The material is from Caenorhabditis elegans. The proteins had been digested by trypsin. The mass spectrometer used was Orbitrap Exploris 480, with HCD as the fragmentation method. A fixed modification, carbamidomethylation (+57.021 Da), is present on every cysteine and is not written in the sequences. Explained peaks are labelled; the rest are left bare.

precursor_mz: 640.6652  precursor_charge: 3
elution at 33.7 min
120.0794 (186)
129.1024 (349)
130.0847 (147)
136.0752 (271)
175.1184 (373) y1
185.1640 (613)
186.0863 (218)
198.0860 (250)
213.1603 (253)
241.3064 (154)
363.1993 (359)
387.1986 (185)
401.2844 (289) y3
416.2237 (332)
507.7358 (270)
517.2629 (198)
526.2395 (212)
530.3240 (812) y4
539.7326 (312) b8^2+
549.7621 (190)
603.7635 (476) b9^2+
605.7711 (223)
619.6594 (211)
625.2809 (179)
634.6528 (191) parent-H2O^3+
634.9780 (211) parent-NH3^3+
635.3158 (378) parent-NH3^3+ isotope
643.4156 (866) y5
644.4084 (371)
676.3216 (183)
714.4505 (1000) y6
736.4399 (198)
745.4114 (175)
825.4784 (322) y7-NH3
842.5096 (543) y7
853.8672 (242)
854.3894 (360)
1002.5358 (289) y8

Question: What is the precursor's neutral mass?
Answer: Result 1918.974 Da; calc: (m/z − 1.00728) × 3.

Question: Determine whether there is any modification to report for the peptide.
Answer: Yes, the peptide has oxidation on M6.

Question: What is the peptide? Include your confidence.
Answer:
1. KRDELM[Oxidation]ECQAIEIIR | high